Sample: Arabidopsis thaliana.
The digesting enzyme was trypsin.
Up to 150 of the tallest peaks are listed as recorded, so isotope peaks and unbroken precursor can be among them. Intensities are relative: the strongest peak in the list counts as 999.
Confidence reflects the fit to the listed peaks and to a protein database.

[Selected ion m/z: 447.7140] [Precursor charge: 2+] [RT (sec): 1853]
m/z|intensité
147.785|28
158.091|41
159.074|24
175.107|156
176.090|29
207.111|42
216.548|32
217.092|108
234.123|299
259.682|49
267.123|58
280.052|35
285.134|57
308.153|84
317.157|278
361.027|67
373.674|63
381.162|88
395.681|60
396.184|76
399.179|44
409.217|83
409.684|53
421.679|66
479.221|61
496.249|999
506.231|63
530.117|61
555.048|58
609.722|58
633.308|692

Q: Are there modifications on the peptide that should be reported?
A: No modification to report.

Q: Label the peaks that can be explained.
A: 158.091 [y1-NH3+] | 234.123 [a2+] | 285.134 [int FH] | 308.153 [y5-H2O++] | 317.157 [y5++] | 381.162 [b3-H2O+] | 399.179 [b3+] | 409.217 [y3+] | 479.221 [y4-NH3+] | 496.249 [y4+] | 633.308 [y5+]

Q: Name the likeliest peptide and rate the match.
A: NFHSFSR (0.90)

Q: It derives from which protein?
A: Alpha,alpha-trehalose-phosphate synthase [UDP-forming] 5 (TPS5, O23617), residues 16 to 22.